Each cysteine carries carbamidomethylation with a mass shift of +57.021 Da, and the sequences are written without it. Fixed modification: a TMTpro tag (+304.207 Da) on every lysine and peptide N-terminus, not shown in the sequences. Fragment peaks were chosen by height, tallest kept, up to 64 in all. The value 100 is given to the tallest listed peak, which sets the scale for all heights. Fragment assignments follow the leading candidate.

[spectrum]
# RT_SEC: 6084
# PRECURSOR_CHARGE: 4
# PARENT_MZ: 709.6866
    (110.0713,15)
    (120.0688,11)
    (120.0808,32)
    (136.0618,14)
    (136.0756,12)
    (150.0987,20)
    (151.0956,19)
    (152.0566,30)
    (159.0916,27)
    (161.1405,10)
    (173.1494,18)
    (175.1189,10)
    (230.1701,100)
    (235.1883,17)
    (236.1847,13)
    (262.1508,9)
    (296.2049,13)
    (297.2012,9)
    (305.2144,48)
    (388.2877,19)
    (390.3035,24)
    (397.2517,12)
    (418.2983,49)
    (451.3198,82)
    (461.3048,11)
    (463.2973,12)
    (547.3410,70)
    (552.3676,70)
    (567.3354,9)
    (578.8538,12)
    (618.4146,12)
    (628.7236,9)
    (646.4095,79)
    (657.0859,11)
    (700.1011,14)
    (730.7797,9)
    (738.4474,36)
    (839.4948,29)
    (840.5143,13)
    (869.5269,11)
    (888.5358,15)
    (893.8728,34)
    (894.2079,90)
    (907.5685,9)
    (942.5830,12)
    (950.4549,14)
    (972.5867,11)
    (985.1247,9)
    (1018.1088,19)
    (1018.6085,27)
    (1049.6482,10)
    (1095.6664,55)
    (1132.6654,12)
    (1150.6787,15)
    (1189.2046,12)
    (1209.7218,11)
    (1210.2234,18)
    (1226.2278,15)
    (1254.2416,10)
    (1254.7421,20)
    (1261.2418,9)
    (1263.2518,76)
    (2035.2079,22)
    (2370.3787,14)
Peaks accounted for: y1 451.3198; y2 552.3676; y3 738.4474; y4 839.4948; y7 1150.6787; y9^2 840.5143; y14^2 1095.6664; y14^3 730.7797; y16^2 1209.7218; b1 418.2983; b2 547.3410; b3 646.4095; b8^2 578.8538; b12^2 942.5830; b12^3 628.7236; b14^2 1049.6482; b14^3 700.1011; y7-18 1132.6654; y7-17^2 567.3354; a1 390.3035; a3 618.4146; immonium W 159.0916; cleaved tag 305.2144; y16^2 M+1 1210.2234
Shortlist: {"IEVPISGRPKPTITWTK": "secure"}
Mods: only the fixed ones
Formula: C113[13C]21H222N26[15N]6O33
Calculated monoisotopic mass: 2834.7204 Da
Mass error: -1.1 ppm
Matched intensity: 47%
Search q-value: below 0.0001
Observed mass: 2834.717 Da

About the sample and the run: The sample under study is from Homo sapiens. The protease here was trypsin. Spectra were acquired by HCD fragmentation; the instrument was Orbitrap Exploris 480.